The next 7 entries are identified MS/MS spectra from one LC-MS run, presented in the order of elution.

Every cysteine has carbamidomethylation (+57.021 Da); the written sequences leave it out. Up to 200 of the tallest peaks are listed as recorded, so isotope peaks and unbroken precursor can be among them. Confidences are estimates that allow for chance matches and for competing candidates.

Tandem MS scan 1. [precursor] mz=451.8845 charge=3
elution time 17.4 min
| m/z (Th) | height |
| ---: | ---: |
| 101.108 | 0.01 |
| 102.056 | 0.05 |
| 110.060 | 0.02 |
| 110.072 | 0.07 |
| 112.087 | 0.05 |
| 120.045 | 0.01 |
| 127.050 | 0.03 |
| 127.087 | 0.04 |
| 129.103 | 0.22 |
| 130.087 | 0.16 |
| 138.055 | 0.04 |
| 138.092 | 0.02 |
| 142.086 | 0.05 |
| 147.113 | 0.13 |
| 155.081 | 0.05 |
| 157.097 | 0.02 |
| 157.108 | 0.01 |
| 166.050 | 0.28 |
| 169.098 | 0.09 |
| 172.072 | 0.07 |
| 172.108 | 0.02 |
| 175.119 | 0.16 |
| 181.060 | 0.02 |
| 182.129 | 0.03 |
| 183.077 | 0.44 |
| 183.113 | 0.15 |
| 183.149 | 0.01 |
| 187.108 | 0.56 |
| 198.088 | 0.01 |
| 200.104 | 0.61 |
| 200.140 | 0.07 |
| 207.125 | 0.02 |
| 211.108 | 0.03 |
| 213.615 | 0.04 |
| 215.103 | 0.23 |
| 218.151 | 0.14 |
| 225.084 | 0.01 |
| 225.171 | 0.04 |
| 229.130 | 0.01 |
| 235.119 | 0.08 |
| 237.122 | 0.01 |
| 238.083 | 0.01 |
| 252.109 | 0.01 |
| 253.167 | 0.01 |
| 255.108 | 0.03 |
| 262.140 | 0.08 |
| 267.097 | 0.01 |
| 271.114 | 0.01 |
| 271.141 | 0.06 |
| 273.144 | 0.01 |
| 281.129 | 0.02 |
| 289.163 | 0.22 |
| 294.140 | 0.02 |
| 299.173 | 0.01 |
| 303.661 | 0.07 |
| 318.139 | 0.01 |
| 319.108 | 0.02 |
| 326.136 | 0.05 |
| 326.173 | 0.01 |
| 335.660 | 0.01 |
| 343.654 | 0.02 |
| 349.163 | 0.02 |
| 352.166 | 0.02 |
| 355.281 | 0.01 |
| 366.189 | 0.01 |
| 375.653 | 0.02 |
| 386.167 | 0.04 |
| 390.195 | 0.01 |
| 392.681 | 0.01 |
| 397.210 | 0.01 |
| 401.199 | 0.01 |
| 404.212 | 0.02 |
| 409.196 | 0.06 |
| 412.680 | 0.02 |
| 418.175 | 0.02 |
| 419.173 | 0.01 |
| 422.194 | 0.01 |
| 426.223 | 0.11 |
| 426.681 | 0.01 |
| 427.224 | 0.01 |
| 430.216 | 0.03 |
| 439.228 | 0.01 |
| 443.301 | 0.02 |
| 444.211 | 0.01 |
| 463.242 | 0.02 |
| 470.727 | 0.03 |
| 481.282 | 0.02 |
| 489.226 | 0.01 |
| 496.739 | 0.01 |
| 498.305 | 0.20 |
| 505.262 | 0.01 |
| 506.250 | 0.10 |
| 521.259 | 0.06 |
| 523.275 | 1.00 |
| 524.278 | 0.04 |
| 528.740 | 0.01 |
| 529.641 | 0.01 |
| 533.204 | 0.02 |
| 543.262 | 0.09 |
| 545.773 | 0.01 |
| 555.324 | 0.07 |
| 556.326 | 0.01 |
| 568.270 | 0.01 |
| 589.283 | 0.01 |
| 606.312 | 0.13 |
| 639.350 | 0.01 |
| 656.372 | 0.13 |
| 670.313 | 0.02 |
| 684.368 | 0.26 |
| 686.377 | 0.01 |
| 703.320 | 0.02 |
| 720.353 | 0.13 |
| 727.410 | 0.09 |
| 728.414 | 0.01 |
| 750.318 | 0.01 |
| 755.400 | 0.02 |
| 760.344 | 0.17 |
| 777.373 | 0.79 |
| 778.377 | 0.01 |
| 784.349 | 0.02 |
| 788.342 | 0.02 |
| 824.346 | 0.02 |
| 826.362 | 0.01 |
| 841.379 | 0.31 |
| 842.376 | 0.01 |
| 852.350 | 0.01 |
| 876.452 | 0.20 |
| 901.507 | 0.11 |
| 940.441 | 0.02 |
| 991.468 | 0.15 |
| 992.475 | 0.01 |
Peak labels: 175.119 y1, 289.163 y2, 426.223 y3, 213.615 y3^2, 523.275 y4, 262.140 y4^2, 670.313 y5, 335.660 y5^2, 784.349 y6, 392.681 y6^2, 841.379 y7, 940.441 y8, 470.727 y8^2, 200.104 b2, 299.173 b3, 157.108 y1-H2O, 409.196 y3-NH3, 505.262 y4-H2O, 506.250 y4-NH3, 606.312 y5-CH4SO, 303.661 y5-CH4SO^2, 720.353 y6-CH4SO, 777.373 y7-CH4SO, 824.346 y7-NH3, 412.680 y7-NH3^2, 876.452 y8-CH4SO, 991.468 y9-CH4SO, 183.077 b2-NH3, 172.108 a2, 271.141 internal VGN, 319.108 internal GNM(+15.99), 349.163 internal PHN, 386.167 internal DVGN, 418.175 internal VGNM(+15.99), 110.072 Imm-H, 112.087 Imm-R-NH3, 427.224 y3 iso1, 524.278 y4 iso1, 778.377 y7-CH4SO iso1, 842.376 y7 iso1, 992.475 y9-CH4SO iso1
Best match: AQVDVGNM(+15.99)PHNR (0.99)
Cleavages seen: 10 of 11
Source protein: Electron transfer flavoprotein subunit alpha (etfA, A0A0B7GWC8)
Residues whose order the peaks leave open: A1-Q2
Probable co-eluting peptide: RIIDGEAK [z=2] - 147.113 y1, 218.151 y2, 404.212 y4, 498.305 b4, 555.324 b5, 684.368 b6

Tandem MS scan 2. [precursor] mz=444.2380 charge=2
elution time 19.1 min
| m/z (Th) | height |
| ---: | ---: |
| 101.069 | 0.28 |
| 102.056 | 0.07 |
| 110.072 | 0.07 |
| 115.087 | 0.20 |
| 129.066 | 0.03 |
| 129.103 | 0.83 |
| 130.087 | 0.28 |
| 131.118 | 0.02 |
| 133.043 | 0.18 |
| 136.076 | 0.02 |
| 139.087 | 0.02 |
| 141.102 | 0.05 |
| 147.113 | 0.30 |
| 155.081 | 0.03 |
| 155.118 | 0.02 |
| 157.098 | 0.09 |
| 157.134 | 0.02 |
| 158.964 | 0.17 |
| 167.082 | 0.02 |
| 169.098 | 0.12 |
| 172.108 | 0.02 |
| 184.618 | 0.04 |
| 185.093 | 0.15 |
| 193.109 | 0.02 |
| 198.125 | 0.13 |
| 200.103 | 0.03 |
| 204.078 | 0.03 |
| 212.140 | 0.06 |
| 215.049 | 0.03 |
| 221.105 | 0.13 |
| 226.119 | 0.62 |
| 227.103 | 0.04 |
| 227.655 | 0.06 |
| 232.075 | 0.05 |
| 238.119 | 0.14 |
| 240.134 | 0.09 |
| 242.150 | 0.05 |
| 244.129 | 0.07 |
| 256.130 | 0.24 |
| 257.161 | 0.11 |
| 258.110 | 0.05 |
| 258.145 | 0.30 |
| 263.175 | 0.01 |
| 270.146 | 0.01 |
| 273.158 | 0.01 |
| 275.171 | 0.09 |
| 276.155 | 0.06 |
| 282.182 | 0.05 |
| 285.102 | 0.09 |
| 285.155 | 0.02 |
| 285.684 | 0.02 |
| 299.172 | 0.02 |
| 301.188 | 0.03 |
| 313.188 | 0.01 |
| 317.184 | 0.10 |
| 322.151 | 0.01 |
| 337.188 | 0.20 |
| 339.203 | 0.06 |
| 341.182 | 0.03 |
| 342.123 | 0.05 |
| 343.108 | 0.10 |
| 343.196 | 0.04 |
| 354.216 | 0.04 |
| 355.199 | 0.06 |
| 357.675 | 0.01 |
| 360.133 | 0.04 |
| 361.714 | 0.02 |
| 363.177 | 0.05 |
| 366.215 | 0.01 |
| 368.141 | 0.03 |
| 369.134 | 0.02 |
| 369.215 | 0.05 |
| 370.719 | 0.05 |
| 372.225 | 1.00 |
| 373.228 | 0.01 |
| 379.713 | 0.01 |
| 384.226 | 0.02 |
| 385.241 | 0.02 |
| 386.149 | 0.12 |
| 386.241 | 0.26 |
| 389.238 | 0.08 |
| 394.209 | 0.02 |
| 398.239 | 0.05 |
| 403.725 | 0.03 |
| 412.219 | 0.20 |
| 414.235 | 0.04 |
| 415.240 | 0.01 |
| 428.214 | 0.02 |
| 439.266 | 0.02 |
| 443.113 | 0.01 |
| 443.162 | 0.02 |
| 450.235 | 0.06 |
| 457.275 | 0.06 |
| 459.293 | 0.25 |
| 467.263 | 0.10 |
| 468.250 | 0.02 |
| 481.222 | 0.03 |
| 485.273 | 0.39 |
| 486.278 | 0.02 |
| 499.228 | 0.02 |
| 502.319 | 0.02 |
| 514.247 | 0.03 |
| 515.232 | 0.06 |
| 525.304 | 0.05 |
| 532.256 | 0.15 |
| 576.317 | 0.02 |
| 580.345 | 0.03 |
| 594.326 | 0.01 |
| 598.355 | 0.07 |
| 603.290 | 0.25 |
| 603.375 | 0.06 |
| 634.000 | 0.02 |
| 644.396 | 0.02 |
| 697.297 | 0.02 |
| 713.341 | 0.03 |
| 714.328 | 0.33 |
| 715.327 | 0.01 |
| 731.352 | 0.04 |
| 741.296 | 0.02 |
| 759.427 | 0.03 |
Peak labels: 147.113 y1, 276.155 y2, 389.238 y3, 502.319 y4, 603.375 y5, 370.719 y6^2, 285.102 b2, 386.149 b3, 499.228 b4, 129.103 y1-H2O, 130.087 y1-NH3, 258.145 y2-H2O, 361.714 y6-H2O^2, 221.105 b2-CH4SO, 322.151 b3-CH4SO, 368.141 b3-H2O, 481.222 b4-H2O, 102.056 Imm-E, 110.072 Imm-H
Best match: M(+15.99)HTILEK (0.90)
Cleavages seen: 6 of 6
Source protein: Sulfide dehydrogenase subunit beta (sudB, A0A0B7GTU7)
Residues whose order the peaks leave open: none
Probable co-eluting peptide: TKSPALQACPQK [z=3] - 275.171 y2, 317.184 b3, 372.225 y3, 414.235 b4, 485.273 b5, 532.256 y4, 598.355 b6, 603.290 y5, 731.352 y6

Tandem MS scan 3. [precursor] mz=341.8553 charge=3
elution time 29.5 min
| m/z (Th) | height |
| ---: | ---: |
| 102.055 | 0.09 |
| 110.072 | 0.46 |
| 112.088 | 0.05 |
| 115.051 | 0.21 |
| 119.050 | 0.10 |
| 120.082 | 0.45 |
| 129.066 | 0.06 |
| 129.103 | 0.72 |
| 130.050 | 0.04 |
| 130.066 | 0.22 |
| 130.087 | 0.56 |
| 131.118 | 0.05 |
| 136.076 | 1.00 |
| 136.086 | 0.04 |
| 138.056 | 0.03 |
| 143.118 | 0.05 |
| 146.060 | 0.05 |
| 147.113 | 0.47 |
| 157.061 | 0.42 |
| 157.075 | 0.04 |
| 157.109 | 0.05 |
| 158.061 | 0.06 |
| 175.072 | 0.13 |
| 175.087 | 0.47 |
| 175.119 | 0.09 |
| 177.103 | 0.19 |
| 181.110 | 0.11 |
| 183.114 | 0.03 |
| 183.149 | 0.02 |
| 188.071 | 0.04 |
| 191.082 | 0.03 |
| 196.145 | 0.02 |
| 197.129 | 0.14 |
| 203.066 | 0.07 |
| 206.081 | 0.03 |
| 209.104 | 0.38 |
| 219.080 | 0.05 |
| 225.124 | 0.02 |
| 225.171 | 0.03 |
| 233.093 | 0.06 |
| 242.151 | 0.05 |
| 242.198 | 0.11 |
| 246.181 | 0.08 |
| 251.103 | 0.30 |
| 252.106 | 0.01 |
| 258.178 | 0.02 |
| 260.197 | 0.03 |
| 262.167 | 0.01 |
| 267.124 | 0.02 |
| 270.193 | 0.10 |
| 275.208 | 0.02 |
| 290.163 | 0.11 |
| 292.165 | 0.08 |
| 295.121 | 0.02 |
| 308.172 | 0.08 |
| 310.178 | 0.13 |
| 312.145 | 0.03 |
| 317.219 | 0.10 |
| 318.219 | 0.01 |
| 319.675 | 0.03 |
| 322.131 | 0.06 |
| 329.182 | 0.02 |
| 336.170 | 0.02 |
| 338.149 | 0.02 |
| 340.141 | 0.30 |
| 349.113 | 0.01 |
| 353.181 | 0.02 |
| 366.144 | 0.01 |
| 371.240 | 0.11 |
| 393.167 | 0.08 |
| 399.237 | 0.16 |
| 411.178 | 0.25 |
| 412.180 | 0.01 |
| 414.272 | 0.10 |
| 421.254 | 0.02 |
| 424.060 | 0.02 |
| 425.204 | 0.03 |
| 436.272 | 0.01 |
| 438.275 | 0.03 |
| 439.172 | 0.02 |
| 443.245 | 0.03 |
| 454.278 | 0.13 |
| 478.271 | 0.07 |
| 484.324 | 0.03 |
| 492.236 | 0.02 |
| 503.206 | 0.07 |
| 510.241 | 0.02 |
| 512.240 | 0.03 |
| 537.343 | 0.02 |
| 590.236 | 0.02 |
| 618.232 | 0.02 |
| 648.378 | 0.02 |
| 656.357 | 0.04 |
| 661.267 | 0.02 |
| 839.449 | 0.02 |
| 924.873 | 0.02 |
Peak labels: 147.113 y1, 310.178 y2, 425.204 y3, 512.240 y4, 270.193 b2, 399.237 b3, 129.103 y1-H2O, 130.087 y1-NH3, 292.165 y2-H2O, 242.198 a2, 371.240 a3, 102.055 Imm-E, 112.088 Imm-R-NH3, 136.076 Imm-Y
Best match: RIELSDYK (0.99)
Cleavages seen: 6 of 7
Residues whose order the peaks leave open: R1-I2

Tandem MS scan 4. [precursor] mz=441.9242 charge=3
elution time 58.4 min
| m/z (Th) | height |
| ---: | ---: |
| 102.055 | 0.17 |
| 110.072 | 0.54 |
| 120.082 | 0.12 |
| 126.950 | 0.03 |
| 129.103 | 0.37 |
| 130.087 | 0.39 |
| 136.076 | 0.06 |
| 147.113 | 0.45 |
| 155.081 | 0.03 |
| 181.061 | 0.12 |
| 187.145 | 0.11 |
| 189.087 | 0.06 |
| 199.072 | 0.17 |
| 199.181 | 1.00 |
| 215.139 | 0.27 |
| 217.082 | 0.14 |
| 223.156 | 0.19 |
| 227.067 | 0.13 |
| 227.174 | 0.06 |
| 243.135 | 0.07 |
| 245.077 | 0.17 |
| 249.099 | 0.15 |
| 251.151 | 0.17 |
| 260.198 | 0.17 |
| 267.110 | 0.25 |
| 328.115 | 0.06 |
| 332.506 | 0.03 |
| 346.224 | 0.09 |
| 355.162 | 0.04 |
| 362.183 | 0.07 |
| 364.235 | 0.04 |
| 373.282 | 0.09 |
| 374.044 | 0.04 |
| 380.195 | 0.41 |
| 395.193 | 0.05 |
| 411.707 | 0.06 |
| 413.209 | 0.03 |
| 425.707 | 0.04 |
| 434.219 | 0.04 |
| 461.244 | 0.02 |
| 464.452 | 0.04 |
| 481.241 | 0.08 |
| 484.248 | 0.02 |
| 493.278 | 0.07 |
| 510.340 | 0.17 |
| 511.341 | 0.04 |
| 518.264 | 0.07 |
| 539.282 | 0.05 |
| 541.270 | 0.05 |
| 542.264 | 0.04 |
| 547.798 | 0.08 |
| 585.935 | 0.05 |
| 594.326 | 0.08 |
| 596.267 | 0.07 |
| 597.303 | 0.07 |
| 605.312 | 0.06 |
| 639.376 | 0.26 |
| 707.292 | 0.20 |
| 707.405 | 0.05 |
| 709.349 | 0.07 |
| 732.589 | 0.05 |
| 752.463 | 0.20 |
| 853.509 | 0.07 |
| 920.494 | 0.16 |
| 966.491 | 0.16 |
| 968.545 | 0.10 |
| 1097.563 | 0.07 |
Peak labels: 147.113 y1, 260.198 y2, 373.282 y3, 187.145 y3^2, 510.340 y4, 639.376 y5, 752.463 y6, 853.509 y7, 968.545 y8, 1097.563 y9, 227.174 b2, 129.103 y1-H2O, 130.087 y1-NH3, 199.181 a2, 189.087 internal DT-CO, 199.072 internal DT-H2O, 215.139 internal TL, 217.082 internal DT, 223.156 internal HI-CO, 227.067 internal ED-H2O, 243.135 internal IE, 245.077 internal ED, 249.099 internal EH-H2O, 251.151 internal HI, 267.110 internal EH, 362.183 internal LEH-H2O, 364.235 internal HIL, 380.195 internal LEH, 481.241 internal TLEH, 493.278 internal LEHI, 102.055 Imm-E, 110.072 Imm-H, 511.341 y4 iso1
Best match: LIEDTLEHILK (0.99)
Cleavages seen: 9 of 10
Source protein: Arginine deiminase (arcA, A0AAE6IX00)
Residues whose order the peaks leave open: none

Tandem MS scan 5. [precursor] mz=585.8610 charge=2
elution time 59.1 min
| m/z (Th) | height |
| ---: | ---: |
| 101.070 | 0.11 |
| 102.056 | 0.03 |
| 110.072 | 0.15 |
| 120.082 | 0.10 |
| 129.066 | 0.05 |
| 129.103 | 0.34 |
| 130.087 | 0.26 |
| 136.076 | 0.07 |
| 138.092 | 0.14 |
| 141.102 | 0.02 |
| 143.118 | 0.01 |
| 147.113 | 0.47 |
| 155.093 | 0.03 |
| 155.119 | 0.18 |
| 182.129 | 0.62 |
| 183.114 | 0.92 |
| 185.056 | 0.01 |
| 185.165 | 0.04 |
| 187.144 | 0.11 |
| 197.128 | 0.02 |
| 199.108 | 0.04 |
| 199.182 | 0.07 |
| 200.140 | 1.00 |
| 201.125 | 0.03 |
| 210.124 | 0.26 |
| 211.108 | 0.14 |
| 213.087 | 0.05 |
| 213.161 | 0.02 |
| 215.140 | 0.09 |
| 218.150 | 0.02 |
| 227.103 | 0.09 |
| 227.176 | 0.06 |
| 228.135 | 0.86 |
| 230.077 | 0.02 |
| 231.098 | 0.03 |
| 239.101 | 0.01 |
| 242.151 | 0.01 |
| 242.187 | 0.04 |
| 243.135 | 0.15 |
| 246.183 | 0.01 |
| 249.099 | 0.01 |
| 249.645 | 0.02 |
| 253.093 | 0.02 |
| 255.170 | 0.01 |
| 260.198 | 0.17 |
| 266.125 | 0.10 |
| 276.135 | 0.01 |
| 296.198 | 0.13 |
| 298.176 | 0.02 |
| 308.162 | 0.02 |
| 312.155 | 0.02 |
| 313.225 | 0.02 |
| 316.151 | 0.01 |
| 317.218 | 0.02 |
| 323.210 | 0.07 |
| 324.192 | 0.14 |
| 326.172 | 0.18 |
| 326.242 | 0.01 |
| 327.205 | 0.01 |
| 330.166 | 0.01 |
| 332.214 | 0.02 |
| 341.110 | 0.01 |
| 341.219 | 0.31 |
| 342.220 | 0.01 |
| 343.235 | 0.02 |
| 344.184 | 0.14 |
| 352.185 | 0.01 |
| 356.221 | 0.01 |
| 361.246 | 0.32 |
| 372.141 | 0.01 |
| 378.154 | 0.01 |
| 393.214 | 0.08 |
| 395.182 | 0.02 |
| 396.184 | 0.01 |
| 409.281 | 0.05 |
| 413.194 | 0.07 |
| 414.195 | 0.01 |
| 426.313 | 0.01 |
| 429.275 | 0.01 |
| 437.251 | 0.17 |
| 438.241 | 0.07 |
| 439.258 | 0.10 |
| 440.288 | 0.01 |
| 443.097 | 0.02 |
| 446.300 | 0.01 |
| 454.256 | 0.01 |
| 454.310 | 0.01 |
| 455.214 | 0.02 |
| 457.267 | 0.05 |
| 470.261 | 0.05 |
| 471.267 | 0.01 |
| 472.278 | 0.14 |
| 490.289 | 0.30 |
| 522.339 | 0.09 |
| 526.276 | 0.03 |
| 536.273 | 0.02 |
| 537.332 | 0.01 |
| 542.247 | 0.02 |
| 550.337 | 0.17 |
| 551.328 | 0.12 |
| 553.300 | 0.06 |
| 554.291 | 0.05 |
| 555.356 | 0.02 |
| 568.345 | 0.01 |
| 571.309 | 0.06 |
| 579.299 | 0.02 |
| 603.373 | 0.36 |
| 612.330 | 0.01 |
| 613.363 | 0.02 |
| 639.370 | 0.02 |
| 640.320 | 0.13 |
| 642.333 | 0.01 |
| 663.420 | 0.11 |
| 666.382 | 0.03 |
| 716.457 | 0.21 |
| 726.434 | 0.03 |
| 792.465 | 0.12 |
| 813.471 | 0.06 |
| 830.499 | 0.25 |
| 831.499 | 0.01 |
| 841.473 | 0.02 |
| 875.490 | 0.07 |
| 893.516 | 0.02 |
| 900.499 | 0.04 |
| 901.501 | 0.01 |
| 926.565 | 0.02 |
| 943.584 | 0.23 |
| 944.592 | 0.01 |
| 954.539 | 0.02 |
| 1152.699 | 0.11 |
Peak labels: 147.113 y1, 260.198 y2, 361.246 y3, 490.289 y4, 603.373 y5, 716.457 y6, 830.499 y7, 943.584 y8, 228.135 b2, 341.219 b3, 568.345 b5, 129.103 y1-H2O, 130.087 y1-NH3, 242.187 y2-H2O, 343.235 y3-H2O, 472.278 y4-H2O, 813.471 y7-NH3, 926.565 y8-NH3, 210.124 b2-H2O, 211.108 b2-NH3, 323.210 b3-H2O, 324.192 b3-NH3, 437.251 b4-H2O, 438.241 b4-NH3, 550.337 b5-H2O, 663.420 b6-H2O, 792.465 b7-H2O, 893.516 b8-H2O, 101.070 a1, 200.140 a2, 313.225 a3, 185.165 internal VL-CO, 187.144 internal TL-CO, 197.128 internal TL-H2O, 199.182 internal II-CO, 213.087 internal ET-H2O, 213.161 internal VL, 215.140 internal TL, 227.176 internal II, 231.098 internal ET, 243.135 internal IE, 326.172 internal IET-H2O, 327.205 internal VLN, 344.184 internal IET, 356.221 internal IIE, 440.288 internal VLNI, 457.267 internal IIET, 470.261 internal NIIE, 102.056 Imm-E, 342.220 b3 iso1, 471.267 internal NIIE iso1, 831.499 y7 iso1, 944.592 y8 iso1
Best match: QVLNIIETLK (0.99)
Cleavages seen: 8 of 9
Source protein: DNA topoisomerase 1 (topA, A0AAE6ISX4)
Residues whose order the peaks leave open: Q1-V2
Probable co-eluting peptide: HQFINITPEVESLVK [z=3] - 246.183 y2, 266.125 b2, 413.194 b3, 446.300 y4, 526.276 b4, 640.320 b5

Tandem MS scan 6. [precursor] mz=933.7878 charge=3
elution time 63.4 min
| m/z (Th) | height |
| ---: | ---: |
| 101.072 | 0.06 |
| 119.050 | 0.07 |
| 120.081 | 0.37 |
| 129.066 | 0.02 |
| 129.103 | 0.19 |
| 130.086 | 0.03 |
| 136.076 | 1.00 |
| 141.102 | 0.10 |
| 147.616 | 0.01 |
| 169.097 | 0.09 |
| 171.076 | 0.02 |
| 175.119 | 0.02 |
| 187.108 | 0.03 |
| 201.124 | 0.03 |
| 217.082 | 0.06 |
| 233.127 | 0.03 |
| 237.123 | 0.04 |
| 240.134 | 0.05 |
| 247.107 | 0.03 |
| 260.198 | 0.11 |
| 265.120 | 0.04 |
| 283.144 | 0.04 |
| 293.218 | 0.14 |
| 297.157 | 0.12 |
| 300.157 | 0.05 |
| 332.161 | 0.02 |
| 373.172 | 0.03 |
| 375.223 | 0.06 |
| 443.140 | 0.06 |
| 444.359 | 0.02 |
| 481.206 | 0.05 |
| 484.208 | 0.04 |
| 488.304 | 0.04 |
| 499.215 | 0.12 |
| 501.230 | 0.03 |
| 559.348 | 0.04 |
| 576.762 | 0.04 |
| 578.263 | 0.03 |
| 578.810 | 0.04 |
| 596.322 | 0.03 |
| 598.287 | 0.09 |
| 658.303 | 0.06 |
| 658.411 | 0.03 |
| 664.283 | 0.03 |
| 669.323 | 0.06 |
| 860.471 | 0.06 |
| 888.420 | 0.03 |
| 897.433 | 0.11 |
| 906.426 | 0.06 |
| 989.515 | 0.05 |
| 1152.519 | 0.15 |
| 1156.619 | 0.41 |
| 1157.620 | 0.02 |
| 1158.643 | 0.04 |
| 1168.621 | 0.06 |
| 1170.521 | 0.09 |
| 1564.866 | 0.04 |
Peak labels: 260.198 y2, 375.223 y3, 488.304 y4, 559.348 y5, 658.411 y6, 860.471 y8, 1156.619 y11, 578.810 y11^2, 217.082 b2, 658.303 b6, 906.426 b8, 1170.521 b10, 129.103 y1-H2O, 130.086 y1-NH3, 888.420 b8-H2O, 1152.519 b10-H2O, 576.762 b10-H2O^2, 141.102 internal PA-CO, 169.097 internal PA, 237.123 internal TY-CO, 247.107 internal TY-H2O, 265.120 internal TY, 297.157 internal PAQ, 300.157 internal AID, 332.161 internal PSF, 373.172 internal SDVA, 499.215 internal SFTY, 101.072 Imm-Q, 120.081 Imm-F, 136.076 Imm-Y, 1157.620 y11 iso1
Best match: SEEKPSFTYTYFYPAQSDVAIDIK (0.90)
Cleavages seen: 11 of 23
Source protein: Inner membrane protein CreD (FUT82_03580, A0A0B7GZY7)
Residues whose order the peaks leave open: S1-E2, E3-S6, F7-T8, Y9-T10, Y11-Y13, P14-Q16, S17-D18, I23-K24

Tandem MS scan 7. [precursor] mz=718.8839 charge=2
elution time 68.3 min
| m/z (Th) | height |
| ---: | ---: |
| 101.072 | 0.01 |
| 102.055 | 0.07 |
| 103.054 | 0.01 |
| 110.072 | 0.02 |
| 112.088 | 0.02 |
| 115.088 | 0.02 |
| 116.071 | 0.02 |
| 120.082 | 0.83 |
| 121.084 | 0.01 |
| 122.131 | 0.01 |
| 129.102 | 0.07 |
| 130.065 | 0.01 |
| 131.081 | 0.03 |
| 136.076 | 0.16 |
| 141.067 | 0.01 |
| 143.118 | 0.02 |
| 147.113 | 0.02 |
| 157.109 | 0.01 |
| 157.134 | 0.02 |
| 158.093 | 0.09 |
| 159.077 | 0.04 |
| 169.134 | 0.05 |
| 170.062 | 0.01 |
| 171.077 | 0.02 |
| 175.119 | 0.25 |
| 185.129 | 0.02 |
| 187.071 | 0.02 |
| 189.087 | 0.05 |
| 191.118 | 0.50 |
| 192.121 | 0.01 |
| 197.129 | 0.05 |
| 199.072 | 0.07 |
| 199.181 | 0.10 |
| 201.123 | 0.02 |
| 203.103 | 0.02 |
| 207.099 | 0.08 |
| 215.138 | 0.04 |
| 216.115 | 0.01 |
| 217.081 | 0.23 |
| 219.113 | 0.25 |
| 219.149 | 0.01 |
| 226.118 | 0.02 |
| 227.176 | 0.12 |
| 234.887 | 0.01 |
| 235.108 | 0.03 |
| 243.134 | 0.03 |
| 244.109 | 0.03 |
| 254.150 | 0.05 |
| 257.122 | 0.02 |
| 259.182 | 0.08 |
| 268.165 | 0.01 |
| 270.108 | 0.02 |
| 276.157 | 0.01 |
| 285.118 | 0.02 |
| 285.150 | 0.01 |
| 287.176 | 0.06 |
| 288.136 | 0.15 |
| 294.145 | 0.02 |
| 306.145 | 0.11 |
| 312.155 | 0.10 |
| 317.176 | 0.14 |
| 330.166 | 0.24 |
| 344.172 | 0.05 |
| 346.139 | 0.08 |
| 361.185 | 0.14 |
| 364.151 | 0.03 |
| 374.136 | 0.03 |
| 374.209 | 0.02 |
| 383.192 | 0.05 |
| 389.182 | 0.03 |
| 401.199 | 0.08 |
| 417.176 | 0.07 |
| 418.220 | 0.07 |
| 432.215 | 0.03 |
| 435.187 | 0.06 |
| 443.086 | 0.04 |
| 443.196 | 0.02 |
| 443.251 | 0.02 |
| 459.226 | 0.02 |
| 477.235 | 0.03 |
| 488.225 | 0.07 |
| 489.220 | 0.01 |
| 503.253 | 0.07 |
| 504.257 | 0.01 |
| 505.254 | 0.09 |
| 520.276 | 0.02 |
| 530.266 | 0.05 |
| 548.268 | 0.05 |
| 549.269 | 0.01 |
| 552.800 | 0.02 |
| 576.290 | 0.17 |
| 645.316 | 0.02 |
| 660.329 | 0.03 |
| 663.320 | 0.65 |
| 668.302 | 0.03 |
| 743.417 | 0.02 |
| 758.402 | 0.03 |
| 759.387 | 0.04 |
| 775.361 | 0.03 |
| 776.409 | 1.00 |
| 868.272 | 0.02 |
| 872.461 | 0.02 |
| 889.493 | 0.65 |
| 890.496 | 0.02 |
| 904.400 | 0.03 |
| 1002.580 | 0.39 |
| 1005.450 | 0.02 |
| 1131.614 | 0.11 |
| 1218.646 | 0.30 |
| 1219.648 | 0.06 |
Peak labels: 175.119 y1, 418.220 y3, 505.254 y4, 576.290 y5, 663.320 y6, 776.409 y7, 889.493 y8, 1002.580 y9, 1131.614 y10, 1218.646 y11, 219.113 b2, 306.145 b3, 435.187 b4, 548.268 b5, 157.109 y1-H2O, 158.093 y1-NH3, 344.172 y2-NH3, 401.199 y3-NH3, 488.225 y4-NH3, 645.316 y6-H2O, 758.402 y7-H2O, 759.387 y7-NH3, 872.461 y8-NH3, 288.136 b3-H2O, 417.176 b4-H2O, 530.266 b5-H2O, 191.118 a2, 520.276 a5, 131.081 internal SA-CO, 141.067 internal SA-H2O, 159.077 internal SA, 189.087 internal SE-CO, 199.072 internal SE-H2O, 201.123 internal LS, 215.138 internal EL-CO, 216.115 internal GW-CO, 217.081 internal SE, 235.108 internal FS, 243.134 internal EL, 244.109 internal GW, 312.155 internal SEL-H2O, 330.166 internal SEL, 346.139 internal FSE-H2O, 364.151 internal FSE, 443.251 internal SELI, 477.235 internal FSEL, 102.055 Imm-E, 112.088 Imm-R-NH3, 120.082 Imm-F, 121.084 Imm-F iso1, 192.121 a2 iso1, 549.269 b5 iso1, 890.496 y8 iso1, 1219.648 y11 iso1
Best match: AFSELILSASGWR (0.99)
Cleavages seen: 10 of 12
Residues whose order the peaks leave open: A1-F2, G11-W12
Probable co-eluting peptide: ILLQGTPVAQMTEDAIDGER [z=3] - 227.176 b2, 361.185 y3, 660.329 y6, 775.361 y7, 904.400 y8, 1005.450 y9

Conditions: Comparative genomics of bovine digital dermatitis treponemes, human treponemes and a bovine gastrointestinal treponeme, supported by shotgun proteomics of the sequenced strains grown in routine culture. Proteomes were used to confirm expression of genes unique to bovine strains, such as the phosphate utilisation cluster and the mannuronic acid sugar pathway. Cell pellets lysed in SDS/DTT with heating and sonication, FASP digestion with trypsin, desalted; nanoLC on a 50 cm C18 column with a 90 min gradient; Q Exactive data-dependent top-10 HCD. Conditions of this sample: material: cell pellet. The peptides result from digestion with trypsin. What were the spectra measured on? Q Exactive.